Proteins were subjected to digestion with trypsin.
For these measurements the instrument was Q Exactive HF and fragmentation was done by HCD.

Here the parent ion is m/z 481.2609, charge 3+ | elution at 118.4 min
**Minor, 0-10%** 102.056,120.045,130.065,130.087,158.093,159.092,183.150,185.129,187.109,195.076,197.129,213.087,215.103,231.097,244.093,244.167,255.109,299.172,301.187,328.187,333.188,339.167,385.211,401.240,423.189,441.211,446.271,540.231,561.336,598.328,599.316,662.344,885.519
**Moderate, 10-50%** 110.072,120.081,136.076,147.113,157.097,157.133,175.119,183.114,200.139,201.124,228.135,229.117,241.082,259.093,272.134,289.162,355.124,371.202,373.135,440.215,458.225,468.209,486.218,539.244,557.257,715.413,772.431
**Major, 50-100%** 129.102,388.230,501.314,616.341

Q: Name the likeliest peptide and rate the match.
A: EENIAIGVDLVNR (secure, 99%)

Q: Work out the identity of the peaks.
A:
mz,ion
175.119,y1 +R
289.162,y2 +N
388.230,y3 +V
501.314,y4 +L
616.341,y5 +D
715.413,y6 +V
772.431,y7 +G
885.519,y8 +I
259.093,b2 +EE
373.135,b3 +N
486.218,b4 +I
557.257,b5 +A
158.093,y1-NH3
272.134,y2-NH3
371.202,y3-NH3
598.328,y5-H2O
599.316,y5-NH3
241.082,b2-H2O
355.124,b3-H2O
468.209,b4-H2O
539.244,b5-H2O
540.231,b5-NH3
102.056,a1
231.097,a2
458.225,a4
129.102,int(GV-CO)
157.097,int(GV)
157.133,int(IA-CO)
185.129,int(IA)
187.109,int(VD-CO)
200.139,int(NI-CO)
201.124,int(DL-CO)
215.103,int(VD)
228.135,int(NI)
229.117,int(DL)
244.093,int(EN)
299.172,int(NIA)
328.187,int(VDL)
385.211,int(IGVD)

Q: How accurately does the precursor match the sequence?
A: Taking 481.2597 as the calculated m/z, the error equals +2.5 ppm.

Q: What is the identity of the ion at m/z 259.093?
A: m/z 259.093 is labelled b2, which refers to the first 2 residues (EE), charge 1+.